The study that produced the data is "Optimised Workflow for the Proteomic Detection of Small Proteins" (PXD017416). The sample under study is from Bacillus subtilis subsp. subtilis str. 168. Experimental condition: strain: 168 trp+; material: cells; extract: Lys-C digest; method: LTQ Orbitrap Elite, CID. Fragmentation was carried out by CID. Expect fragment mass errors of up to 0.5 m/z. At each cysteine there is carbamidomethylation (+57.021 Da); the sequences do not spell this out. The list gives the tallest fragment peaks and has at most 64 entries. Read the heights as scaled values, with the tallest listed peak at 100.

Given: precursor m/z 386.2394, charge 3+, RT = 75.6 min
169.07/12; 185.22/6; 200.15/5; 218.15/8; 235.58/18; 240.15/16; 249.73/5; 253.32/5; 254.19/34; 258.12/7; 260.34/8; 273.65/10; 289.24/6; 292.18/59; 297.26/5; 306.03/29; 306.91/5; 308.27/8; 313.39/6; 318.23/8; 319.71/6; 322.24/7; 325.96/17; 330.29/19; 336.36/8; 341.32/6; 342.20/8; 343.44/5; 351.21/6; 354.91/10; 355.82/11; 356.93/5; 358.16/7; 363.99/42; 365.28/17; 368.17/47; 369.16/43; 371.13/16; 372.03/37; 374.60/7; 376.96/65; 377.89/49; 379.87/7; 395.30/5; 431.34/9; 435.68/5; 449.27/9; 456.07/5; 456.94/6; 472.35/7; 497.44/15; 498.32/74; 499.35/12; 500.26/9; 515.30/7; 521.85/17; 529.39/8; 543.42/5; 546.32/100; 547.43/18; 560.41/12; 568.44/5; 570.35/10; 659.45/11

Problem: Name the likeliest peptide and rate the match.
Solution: IRDIIDK(carb)LK, 85%; alternatively something else, 15%

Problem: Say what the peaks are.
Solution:
249.73	b(4)++
260.34	y(2)
273.65	y(4)++
330.29	y(5)++
354.91	b(6)-H2O++
363.99	b(6)++
368.17	b(3)-NH3
431.34	y(3)
449.27	b(7)++
498.32	b(4)
499.35	b(4) 13C
546.32	y(4)
547.43	y(4) 13C
659.45	y(5)

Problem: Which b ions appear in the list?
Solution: b4, b6 and b7.

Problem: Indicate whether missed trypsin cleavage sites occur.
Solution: 1 altogether: after R2.

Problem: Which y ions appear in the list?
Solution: y2, y3, y4 and y5.